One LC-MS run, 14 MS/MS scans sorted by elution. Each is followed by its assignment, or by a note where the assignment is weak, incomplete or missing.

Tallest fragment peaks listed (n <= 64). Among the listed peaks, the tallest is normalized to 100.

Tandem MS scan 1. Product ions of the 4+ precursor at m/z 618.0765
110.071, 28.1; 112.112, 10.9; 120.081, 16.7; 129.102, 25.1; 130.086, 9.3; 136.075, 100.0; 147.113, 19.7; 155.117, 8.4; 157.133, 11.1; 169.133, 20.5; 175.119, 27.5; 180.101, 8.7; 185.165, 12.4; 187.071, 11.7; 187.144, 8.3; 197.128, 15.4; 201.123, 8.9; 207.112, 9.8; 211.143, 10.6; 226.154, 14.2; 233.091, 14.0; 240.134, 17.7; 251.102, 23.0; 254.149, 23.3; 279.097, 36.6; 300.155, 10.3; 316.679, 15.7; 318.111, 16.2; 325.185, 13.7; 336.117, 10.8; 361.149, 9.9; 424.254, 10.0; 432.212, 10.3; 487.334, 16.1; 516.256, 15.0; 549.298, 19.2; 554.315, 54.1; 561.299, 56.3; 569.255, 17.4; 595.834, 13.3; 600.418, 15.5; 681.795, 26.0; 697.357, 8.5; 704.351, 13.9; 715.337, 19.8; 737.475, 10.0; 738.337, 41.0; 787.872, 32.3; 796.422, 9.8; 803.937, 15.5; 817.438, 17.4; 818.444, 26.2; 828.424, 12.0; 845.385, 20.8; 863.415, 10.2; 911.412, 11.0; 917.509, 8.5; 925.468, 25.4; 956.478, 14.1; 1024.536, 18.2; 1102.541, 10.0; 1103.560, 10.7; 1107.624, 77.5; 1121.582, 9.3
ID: [+26.0157]-INAVAHAC[+57.0215]PAALM[+15.9949]PGSEHLALKR
Confidence: 80%
Next best: none of these (20%)
Peak identities:
110.071	immonium H
112.112	a1
175.119	y1
226.154	a2
240.134	int(PAA)
254.149	b2
316.679	b6++
325.185	b3
424.254	b4
432.212	b8++
487.334	y4
516.256	b10++
554.315	y10++
600.418	y5
737.475	y6
803.937	y15++
863.415	b8
1102.541	b11
1107.624	y10

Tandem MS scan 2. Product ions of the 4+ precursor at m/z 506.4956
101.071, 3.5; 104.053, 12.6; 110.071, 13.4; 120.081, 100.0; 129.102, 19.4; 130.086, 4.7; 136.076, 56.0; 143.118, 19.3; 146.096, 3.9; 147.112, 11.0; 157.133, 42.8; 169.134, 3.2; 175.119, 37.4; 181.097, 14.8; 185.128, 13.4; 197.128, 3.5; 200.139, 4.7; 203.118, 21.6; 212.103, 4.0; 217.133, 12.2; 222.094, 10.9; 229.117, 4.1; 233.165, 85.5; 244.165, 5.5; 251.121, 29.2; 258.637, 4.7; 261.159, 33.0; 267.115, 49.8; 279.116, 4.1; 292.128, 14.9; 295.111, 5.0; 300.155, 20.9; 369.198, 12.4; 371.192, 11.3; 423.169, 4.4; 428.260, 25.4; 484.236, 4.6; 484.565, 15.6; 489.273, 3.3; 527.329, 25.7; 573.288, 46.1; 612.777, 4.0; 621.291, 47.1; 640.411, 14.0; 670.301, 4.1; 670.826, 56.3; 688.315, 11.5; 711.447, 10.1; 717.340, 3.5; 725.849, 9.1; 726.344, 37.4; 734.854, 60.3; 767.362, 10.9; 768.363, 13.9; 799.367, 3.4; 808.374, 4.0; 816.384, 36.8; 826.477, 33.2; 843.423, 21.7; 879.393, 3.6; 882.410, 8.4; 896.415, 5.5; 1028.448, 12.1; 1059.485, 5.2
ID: LFMYQVGRPNEN[+0.9840]GFGHR
Confidence: 99%
Elemental formula: C90H131N27O25S
Monoisotopic mass: 2021.9530 Da
Error: +0.1 ppm
Explained intensity: 63%
Peak identities:
101.071	immonium Q
104.053	immonium M
110.071	immonium H
120.081	immonium F
136.076	immonium Y
175.119	y1
212.103	int(PN)
233.165	a2
251.121	int(FM-CO)
258.637	y4++
261.159	b2
267.115	int(MY-CO)
279.116	int(FM)
292.128	int(YQ)
295.111	int(MY)
369.198	y3
423.169	int(MYQ)
573.288	y5
612.777	y11-NH3++
621.291	y11++
670.826	y12++
688.315	y6
726.344	y13-NH3++
734.854	y13++
816.384	y14++
1028.448	y9

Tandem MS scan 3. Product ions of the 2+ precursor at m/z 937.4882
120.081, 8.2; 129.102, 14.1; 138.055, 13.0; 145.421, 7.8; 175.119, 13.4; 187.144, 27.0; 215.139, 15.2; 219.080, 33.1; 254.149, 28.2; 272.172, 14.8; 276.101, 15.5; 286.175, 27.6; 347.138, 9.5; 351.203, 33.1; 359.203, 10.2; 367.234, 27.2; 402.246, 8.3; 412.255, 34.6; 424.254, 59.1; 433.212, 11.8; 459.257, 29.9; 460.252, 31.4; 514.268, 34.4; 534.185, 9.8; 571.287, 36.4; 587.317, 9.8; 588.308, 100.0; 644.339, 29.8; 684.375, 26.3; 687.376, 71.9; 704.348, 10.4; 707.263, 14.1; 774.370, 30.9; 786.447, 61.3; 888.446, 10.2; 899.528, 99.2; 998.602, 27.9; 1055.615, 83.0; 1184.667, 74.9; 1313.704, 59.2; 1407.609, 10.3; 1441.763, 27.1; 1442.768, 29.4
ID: not identified

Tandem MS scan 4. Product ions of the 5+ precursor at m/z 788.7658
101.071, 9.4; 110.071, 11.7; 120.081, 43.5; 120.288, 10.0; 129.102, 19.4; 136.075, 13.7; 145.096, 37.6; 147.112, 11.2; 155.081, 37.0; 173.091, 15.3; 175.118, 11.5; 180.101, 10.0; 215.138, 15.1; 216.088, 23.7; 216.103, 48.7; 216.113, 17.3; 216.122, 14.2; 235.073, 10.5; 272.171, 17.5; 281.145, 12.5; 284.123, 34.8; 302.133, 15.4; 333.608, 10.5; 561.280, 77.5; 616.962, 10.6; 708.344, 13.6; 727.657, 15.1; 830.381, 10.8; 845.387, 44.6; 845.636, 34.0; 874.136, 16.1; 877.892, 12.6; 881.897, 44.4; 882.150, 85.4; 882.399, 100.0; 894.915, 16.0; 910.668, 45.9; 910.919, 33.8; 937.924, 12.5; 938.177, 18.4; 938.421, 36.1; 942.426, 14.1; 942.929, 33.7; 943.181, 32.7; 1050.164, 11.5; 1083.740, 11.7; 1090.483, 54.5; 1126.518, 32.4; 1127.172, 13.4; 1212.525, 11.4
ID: ATEIM[+15.9949]GGDFTKENLVHPNDDVNKGQSSNDTFPTGMR with an M+1 precursor
Confidence: 85%
Next best: none of these (15%)
Elemental formula: C164H256N48O61S2
Monoisotopic mass: 3937.7847 Da
Explained intensity: 33%
Peak identities:
101.071	immonium Q
110.071	immonium H
120.081	immonium F
145.096	a2
155.081	b2-H2O
173.091	b2
175.118	y1
281.145	y5++
284.123	b3-H2O
302.133	b3
561.280	y5
708.344	y6
1050.164	y28+++
1090.483	y20++
1126.518	y31+++
1212.525	y11

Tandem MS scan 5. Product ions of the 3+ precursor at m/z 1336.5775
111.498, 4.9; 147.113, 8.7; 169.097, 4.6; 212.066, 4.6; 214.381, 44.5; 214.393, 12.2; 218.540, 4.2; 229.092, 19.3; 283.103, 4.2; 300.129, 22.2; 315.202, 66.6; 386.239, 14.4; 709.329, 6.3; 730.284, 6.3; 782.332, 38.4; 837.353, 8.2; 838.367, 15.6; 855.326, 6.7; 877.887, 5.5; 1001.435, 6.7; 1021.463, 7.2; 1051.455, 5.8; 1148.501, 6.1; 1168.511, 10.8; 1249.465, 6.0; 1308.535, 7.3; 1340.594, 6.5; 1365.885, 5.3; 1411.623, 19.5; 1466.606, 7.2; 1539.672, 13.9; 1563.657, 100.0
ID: TN[+0.9840]APEASHTLM[+15.9949]NAAQSAGMNTGAAQPGTC[+57.0215]FYEC[+57.0215]YAPAK with an M+2 precursor
Confidence: 35%
Next best: TNAPEASHTLM[+15.9949]N[+0.9840]AAQSAGMNTGAAQPGTC[+57.0215]FYEC[+57.0215]YAPAK with an M+2 precursor (25%); TNAPEASHTLM[+15.9949]NAAQSAGMN[+0.9840]TGAAQPGTC[+57.0215]FYEC[+57.0215]YAPAK with an M+2 precursor (20%); TNAPEASHTLM[+15.9949]NAAQ[+0.9840]SAGMNTGAAQPGTC[+57.0215]FYEC[+57.0215]YAPAK with an M+2 precursor (5%); none of these (15%)
Peak identities, taking the likeliest candidate:
147.113	y1
169.097	int(AP)
315.202	y3
386.239	y4
709.329	y6
782.332	y13++
837.353	y14-H2O++
838.367	y7
1001.435	y8
1148.501	y9
1308.535	y10
1340.594	b28-H2O++
1466.606	y12
1539.672	y29-H2O++
1563.657	y13

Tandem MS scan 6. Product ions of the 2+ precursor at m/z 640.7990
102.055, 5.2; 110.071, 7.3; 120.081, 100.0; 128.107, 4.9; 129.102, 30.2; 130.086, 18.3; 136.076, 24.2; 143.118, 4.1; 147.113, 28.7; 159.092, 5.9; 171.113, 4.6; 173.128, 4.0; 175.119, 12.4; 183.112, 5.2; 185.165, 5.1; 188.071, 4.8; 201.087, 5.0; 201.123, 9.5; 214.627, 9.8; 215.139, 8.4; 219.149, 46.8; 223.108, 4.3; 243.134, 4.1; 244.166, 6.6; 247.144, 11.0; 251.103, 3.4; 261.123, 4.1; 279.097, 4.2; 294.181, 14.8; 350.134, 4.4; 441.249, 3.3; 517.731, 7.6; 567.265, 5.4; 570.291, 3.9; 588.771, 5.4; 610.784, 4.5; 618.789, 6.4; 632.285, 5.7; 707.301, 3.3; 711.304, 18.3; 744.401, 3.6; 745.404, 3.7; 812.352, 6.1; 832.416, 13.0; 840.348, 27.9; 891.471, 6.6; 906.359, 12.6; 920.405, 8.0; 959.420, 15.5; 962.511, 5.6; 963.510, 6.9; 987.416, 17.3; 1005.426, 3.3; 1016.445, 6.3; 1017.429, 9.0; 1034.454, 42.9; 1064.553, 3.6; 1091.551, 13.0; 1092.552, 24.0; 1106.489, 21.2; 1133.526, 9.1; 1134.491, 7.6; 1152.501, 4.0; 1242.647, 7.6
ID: FVNNVDEFFK with a sodium ion in place of a proton (+21.982 Da) (unlocalised)
Confidence: 90%
Peak identities:
102.055	immonium E
120.081	immonium F
129.102	y1-H2O
130.086	y1-NH3
147.113	y1
219.149	a2
247.144	b2
294.181	y2
441.249	y3
517.731	y8++
567.265	y9++
570.291	y4
632.285	p-NH3++
707.301	y5
711.304	b6
812.352	a7
840.348	b7
920.405	y7
959.420	a8
987.416	b8
1016.445	y8-H2O
1017.429	y8-NH3
1034.454	y8
1106.489	a9
1133.526	y9
1134.491	b9

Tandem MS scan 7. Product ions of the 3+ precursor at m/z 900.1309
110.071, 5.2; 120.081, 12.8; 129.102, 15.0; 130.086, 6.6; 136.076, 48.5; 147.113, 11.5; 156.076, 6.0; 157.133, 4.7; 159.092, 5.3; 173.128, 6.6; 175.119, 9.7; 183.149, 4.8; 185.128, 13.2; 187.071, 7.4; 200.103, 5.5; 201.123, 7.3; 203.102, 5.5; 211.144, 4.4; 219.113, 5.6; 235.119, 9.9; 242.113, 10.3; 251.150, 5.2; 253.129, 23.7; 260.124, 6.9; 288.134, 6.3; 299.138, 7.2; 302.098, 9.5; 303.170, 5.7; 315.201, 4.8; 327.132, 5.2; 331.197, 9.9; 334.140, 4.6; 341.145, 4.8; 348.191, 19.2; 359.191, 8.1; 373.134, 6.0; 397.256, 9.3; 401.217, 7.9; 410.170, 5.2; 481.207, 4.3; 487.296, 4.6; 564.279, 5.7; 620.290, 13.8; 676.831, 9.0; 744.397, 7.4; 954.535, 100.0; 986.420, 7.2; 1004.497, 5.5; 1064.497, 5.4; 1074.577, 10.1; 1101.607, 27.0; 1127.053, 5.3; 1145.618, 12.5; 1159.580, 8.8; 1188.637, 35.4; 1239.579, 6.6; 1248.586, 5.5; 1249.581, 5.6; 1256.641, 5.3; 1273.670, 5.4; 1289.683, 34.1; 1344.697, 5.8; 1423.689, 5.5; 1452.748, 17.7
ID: YGITVN[+0.9840]HNPNQIAQAGSC[+57.0215]IFIHIK with an M+2 precursor
Confidence: 40%
Next best: YGITVNHN[+0.9840]PNQIAQAGSC[+57.0215]IFIHIK with an M+2 precursor (30%); YGITVNHNPN[+0.9840]QIAQAGSC[+57.0215]IFIHIK with an M+2 precursor (15%); YGITVNHNPNQ[+0.9840]IAQAGSC[+57.0215]IFIHIK with an M+2 precursor (5%)
Peak identities, taking the likeliest candidate:
110.071	immonium H
120.081	immonium F
129.102	y1-H2O
130.086	y1-NH3
136.076	immonium Y
147.113	y1
397.256	y3
620.290	b11++
676.831	b12++
1074.577	y9
1145.618	y10
1239.579	b11
1256.641	y11-NH3
1273.670	y11
1344.697	y12
1423.689	b13

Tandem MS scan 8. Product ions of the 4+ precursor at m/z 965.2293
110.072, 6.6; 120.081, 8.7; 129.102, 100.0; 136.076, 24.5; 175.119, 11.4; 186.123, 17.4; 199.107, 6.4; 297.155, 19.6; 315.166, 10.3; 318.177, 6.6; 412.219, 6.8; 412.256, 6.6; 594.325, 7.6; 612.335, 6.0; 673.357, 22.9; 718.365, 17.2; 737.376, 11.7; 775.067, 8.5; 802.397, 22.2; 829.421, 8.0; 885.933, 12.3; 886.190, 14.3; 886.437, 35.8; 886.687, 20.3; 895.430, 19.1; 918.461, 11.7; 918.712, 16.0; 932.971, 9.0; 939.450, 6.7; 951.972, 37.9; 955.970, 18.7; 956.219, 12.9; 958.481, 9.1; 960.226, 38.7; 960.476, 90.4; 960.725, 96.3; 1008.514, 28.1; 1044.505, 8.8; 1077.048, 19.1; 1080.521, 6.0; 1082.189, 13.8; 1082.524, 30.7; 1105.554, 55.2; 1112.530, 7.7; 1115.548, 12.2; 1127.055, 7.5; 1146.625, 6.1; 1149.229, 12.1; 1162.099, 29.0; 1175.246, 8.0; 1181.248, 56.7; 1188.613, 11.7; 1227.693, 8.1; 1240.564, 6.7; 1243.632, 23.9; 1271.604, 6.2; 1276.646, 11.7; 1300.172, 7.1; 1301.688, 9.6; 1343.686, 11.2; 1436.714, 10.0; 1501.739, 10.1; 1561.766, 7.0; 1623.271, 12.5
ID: EGKPTVNEEGESLYLGHLLADEELRN[+0.9840]SLSEEQIR with an M+2 precursor
Confidence: 65%
Next best: EGKPTVNEEGESLYLGHLLADEELRNSLSEEQ[+0.9840]IR with an M+2 precursor (15%); none of these (20%)
Peak identities, taking the likeliest candidate:
110.072	immonium H
136.076	immonium Y
175.119	y1
186.123	int(GK)
199.107	int(PT)
297.155	b3-H2O
315.166	b3
412.219	b4
594.325	b6-H2O
612.335	b6
673.357	y11++
718.365	y18+++
737.376	y19+++
775.067	y20+++
802.397	y13++
829.421	y21+++
886.190	y31++++
886.437	y31++++ M+1
886.687	y31++++ M+2
895.430	y15++
951.972	y16++
960.226	p-H2O++++
960.476	p-NH3++++
960.725	p-NH3++++ M+1
1008.514	y17++
1077.048	y18++
1082.189	y28+++
1082.524	y28+++ M+1
1105.554	y19++
1127.055	b21++
1162.099	y20++
1181.248	y31+++
1243.632	y21++
1300.172	y22++
1343.686	y23++
1436.714	y25++

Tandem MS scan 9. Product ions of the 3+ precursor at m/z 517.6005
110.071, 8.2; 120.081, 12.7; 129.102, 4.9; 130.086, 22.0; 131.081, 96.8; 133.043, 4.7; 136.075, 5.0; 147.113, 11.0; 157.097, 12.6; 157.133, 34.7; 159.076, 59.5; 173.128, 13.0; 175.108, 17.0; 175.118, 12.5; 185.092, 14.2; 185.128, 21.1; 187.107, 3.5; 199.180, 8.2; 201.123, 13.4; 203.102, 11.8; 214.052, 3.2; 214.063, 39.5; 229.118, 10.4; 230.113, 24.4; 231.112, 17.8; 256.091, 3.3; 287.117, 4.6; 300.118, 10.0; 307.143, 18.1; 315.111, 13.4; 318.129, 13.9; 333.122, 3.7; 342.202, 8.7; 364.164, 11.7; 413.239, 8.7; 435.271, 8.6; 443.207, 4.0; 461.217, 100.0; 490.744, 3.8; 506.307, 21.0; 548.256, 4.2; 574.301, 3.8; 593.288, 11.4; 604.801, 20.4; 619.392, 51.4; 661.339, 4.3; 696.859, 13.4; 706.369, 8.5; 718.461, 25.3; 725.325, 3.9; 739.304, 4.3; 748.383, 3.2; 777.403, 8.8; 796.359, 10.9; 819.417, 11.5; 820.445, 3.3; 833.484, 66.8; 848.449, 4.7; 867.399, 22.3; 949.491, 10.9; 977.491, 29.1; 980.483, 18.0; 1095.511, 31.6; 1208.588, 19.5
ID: SAAILDLAAEIPGC[+57.0215]K plus a sodium ion in place of a proton (+21.982 Da), site not determined
Confidence: 90%
Peak identities:
129.102	y1-H2O
130.086	y1-NH3
131.081	a2
133.043	immonium C(cam)
147.113	y1
157.133	int(AI-CO)
159.076	b2
185.128	int(AI)
201.123	int(LD-CO)
229.118	int(LD)
230.113	b3
231.112	y4++
307.143	y2
315.111	int(PGC[+57.0215])
342.202	int(ILD)
364.164	y3
413.239	int(AILD)
443.207	y4-H2O
461.217	y4
490.744	y9++
548.256	y10++
574.301	y5
604.801	y11++
661.339	y12++
696.859	y13++
725.325	y6
796.359	y7
867.399	y8
949.491	a10
977.491	b10
980.483	y9
1095.511	y10
1208.588	y11

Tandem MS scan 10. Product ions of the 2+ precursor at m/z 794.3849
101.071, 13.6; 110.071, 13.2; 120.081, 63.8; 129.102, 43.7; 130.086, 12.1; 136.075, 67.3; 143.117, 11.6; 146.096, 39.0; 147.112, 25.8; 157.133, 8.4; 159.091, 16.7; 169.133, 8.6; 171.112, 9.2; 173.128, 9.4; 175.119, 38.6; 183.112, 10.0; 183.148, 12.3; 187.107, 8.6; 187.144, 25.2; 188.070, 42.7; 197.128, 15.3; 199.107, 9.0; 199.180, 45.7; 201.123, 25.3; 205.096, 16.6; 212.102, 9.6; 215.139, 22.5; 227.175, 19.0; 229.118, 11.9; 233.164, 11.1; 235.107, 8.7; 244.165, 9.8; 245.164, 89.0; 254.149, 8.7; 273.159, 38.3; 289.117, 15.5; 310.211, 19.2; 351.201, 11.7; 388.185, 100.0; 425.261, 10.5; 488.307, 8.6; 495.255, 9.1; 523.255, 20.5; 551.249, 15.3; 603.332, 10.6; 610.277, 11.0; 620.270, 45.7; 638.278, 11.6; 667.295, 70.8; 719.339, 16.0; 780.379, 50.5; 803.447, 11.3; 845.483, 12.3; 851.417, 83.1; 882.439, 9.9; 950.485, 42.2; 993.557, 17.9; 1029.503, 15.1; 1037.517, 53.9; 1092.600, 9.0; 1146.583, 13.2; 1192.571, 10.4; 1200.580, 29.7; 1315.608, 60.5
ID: [+26.0157]-VFDYSVALGC[+57.0215]FQR
Confidence: 85%
Next best: none of these (15%)
Monoisotopic mass: 1586.7551 Da
Error: +0.1 ppm
Explained intensity: 59%
Peak identities:
101.071	immonium Q
120.081	immonium F
136.075	immonium Y
143.117	int(VA-CO)
171.112	int(VA)
175.119	y1
187.107	int(SV)
245.164	a2
273.159	b2
388.185	b3
523.255	a4
551.249	b4
610.277	y4
620.270	b5-H2O
638.278	b5
667.295	y5
719.339	b6-H2O
780.379	y6
851.417	y7
950.485	y8
1037.517	y9
1200.580	y10
1315.608	y11

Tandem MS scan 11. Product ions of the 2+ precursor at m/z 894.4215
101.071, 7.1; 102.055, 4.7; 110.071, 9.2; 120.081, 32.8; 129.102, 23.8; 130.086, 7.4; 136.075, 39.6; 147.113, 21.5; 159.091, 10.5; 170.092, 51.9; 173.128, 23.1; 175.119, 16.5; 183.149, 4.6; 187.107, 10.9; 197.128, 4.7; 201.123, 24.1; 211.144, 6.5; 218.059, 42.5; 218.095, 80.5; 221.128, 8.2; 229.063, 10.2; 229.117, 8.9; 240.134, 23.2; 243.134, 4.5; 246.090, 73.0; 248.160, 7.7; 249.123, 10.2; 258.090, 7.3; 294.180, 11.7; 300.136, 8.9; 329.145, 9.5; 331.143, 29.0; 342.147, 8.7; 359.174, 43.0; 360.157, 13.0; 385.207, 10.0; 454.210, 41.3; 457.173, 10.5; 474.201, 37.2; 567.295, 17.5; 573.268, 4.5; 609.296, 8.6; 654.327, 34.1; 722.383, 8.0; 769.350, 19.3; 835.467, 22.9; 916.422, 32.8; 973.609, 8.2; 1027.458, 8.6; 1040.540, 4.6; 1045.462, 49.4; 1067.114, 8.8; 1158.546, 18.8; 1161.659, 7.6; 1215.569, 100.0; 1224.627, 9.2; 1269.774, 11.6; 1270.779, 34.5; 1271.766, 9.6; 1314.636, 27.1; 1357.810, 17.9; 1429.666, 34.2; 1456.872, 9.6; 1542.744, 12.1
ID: unknown

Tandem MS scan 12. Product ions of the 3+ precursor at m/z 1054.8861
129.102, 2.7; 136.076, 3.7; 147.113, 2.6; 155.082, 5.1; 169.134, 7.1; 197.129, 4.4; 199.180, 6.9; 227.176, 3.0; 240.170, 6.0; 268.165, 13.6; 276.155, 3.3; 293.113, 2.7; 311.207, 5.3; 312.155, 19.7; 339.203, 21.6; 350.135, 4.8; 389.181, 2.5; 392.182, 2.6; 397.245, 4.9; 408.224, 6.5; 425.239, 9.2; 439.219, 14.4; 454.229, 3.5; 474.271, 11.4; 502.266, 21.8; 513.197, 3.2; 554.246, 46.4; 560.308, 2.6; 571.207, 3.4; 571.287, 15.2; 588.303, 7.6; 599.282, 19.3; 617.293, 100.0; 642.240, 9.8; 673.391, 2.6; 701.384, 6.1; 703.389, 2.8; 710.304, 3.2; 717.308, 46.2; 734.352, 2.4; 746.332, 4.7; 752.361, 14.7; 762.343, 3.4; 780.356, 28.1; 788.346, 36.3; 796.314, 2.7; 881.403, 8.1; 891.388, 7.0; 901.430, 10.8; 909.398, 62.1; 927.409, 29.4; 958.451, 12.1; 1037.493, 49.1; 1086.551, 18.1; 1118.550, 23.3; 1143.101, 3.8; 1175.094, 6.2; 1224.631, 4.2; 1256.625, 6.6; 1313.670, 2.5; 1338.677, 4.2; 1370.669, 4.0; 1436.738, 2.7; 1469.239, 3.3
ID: KAKTITTTSGDISYDILVLSPGIAYDYEK
Confidence: 90%
Elemental formula: C143H228N32O48
Monoisotopic mass: 3161.6384 Da
Error: -0.6 ppm
Explained intensity: 51%
Peak identities:
129.102	y1-H2O
136.076	immonium Y
147.113	y1
268.165	int(PGI)
276.155	y2
311.207	b3-NH3
339.203	int(PGIA)
350.135	int(AYD)
392.182	int(YDI)
397.245	int(VLSP)
439.219	y3
502.266	int(PGIAY)
513.197	int(AYDY)
554.246	y4
571.207	int(YDYE)
617.293	int(PGIAYD)
717.308	y5
788.346	y6
901.430	y7
958.451	y8
1037.493	y9-H2O

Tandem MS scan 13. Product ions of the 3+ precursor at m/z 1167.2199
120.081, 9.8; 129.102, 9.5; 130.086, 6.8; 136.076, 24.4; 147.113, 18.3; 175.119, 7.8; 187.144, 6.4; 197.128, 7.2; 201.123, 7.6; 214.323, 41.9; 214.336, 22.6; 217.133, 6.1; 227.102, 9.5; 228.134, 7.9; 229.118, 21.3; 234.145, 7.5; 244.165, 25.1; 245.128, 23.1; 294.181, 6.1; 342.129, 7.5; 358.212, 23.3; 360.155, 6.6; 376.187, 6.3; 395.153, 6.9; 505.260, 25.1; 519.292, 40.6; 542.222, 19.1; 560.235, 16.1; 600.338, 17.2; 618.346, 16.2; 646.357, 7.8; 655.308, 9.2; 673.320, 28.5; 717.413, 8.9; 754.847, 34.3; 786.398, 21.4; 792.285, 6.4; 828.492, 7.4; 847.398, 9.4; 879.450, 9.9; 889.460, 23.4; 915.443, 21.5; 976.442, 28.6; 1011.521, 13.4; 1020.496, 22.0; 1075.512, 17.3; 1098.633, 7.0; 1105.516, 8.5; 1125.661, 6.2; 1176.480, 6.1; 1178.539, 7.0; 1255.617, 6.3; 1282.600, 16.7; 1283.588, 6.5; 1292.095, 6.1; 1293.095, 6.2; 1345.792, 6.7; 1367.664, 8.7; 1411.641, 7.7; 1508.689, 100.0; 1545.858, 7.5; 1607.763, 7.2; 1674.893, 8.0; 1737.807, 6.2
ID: EADPFILEPM[+15.9949]MKVEVEVPEDYMGDVIGDVSK with an M+2 precursor
Confidence: 30%
Next best: EADPFILEPM[+15.9949]MKVEVETPEDYMGDVIGDVSK (30%); EADPFILEPMM[+15.9949]KVEVEVPEDYMGDVIGDVSK with an M+2 precursor (25%); none of these (15%)
Peak identities, taking the likeliest candidate:
120.081	immonium F
129.102	y1-H2O
130.086	y1-NH3
136.076	immonium Y
147.113	y1
234.145	y2
342.129	int(PED)
358.212	int(PFI)
360.155	int(DPF)
395.153	b4-H2O
505.260	y5
542.222	b5-H2O
560.235	b5
600.338	y6-H2O
618.346	y6
655.308	b6-H2O
673.320	b6
717.413	y7
786.398	b7
889.460	y9
915.443	b8
1020.496	y10
1283.588	y23-NH3++
1292.095	y23++

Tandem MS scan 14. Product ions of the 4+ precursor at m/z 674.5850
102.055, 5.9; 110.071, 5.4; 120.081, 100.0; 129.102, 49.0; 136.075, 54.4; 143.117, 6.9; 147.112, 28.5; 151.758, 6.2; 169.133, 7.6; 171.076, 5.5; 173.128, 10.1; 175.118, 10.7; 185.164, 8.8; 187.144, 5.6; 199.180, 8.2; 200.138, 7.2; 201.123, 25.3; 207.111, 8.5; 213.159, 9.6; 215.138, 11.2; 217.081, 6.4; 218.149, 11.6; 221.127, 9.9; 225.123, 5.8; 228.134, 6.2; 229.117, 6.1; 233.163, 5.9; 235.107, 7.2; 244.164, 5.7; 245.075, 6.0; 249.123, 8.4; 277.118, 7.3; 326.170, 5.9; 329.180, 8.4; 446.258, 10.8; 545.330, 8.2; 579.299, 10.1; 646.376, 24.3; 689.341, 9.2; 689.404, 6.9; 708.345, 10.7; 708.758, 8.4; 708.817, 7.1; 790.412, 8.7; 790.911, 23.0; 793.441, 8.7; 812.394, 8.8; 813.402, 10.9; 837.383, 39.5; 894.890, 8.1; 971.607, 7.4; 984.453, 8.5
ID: GRFAFEEFMTDEAKELFTVVEAK with an M+1 precursor
Confidence: 99%
Elemental formula: C123H184N28O38S
Monoisotopic mass: 2693.3047 Da
Explained intensity: 63%
Peak identities:
102.055	immonium E
120.081	immonium F
129.102	y1-H2O
147.112	y1
200.138	y2-H2O
201.123	y2-NH3
217.081	int(TD)
218.149	y2
221.127	int(FT-CO)
229.117	int(VE)
245.075	int(DE)
249.123	int(FT)
277.118	int(FE)
329.180	y3-H2O
446.258	y4
545.330	y5
579.299	b5
646.376	y6
708.345	b6
790.412	y14++
790.911	y14++ M+1
793.441	y7
837.383	b7
894.890	b15++
984.453	b8

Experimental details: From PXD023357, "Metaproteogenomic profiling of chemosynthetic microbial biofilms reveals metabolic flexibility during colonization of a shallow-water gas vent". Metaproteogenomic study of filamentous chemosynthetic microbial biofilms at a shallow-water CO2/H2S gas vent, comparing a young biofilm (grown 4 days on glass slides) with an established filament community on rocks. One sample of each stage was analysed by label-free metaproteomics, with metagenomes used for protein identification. Recorded for this sample: organism: microbial mat metagenome (Epsilon- and Gammaproteobacteria); material: filamentous microbial biofilm; setting: shallow-water marine gas vent, about 3 m depth; extract: total protein, Laemmli buffer and urea, in-gel trypsin digest; method: label-free nanoLC-MS/MS, C18, Q Exactive HF, data-dependent acquisition. Protein cleavage by trypsin.